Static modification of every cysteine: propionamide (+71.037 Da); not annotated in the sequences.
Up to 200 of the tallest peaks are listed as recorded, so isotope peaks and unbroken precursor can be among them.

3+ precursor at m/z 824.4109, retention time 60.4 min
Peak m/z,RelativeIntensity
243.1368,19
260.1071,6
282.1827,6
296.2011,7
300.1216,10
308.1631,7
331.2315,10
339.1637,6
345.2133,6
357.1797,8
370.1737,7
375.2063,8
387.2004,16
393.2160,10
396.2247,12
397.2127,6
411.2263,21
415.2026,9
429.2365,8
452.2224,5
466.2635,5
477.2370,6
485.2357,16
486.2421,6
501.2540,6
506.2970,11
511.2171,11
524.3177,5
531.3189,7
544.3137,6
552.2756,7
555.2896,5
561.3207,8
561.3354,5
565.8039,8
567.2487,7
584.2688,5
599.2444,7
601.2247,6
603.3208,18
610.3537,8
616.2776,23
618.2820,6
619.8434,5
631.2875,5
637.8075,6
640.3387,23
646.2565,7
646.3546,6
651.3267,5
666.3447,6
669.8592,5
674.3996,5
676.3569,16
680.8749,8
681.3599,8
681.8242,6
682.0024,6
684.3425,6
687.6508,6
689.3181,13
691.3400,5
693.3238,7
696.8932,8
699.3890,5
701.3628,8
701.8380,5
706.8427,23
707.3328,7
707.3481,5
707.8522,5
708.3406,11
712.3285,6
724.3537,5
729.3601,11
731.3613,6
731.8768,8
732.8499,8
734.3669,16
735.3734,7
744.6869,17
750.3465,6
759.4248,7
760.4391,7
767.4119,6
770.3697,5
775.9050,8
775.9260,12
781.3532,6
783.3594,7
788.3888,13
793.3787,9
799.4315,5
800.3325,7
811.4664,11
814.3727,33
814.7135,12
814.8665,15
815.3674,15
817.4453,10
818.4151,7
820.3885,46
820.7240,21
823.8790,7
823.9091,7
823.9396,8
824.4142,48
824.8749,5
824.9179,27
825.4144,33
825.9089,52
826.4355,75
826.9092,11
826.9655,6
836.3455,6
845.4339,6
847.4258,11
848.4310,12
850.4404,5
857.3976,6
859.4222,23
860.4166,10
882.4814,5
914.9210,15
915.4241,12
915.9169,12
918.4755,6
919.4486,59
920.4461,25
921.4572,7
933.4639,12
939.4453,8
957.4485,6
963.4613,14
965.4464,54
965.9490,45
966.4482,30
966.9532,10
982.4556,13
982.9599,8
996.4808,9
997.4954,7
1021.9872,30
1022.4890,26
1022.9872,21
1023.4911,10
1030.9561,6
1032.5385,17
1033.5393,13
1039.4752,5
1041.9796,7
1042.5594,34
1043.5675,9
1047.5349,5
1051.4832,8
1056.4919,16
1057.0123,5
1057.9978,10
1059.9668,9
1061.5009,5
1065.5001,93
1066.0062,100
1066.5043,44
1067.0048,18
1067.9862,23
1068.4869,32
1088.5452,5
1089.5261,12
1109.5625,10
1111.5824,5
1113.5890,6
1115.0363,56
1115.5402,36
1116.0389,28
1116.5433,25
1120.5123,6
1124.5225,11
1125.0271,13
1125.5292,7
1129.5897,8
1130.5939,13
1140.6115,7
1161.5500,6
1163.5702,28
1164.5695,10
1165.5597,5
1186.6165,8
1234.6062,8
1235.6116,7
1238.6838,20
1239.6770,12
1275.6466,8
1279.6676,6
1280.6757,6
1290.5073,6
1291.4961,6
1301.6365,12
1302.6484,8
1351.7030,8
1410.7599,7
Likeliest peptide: ELVSLTDQESEEHYHLTEALK 0.90
Elemental formula: C107H167N27O40
Calculated monoisotopic mass: 2470.1864 Da
Precursor error: +9.9 ppm
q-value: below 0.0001
Marked peaks: 331.2315 = y(3), 561.3207 = y(5), 811.4664 = y(7), 1111.5824 = y(9), 793.3787 = y(13)(2+), 914.9210 = y(15)(2+), 965.4464 = y(16)(2+), 1021.9872 = y(17)(2+), 1065.5001 = y(18)(2+), 1115.0363 = y(19)(2+), 243.1368 = b(2), 429.2365 = b(4), 1056.4919 = y(18)-H2O(2+), 411.2263 = b(4)-H2O, 915.4241 = y(15)(2+)+i, 965.9490 = y(16)(2+)+i, 966.4482 = y(16)(2+)+2i, 966.9532 = y(16)(2+)+3i, 1022.4890 = y(17)(2+)+i, 1022.9872 = y(17)(2+)+2i, 1023.4911 = y(17)(2+)+3i, 1066.0062 = y(18)(2+)+i, 1066.5043 = y(18)(2+)+2i, 1067.0048 = y(18)(2+)+3i, 1115.5402 = y(19)(2+)+i, 1116.0389 = y(19)(2+)+2i, 1116.5433 = y(19)(2+)+3i

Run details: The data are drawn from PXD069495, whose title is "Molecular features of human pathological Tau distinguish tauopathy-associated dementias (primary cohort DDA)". Organism: Homo sapiens. The sample: material: cerebral cortex; clinical group: Alzheimer disease; extract: sarkosyl-insoluble fraction. Proteins were subjected to digestion with trypsin. These spectra were measured on timsTOF Pro.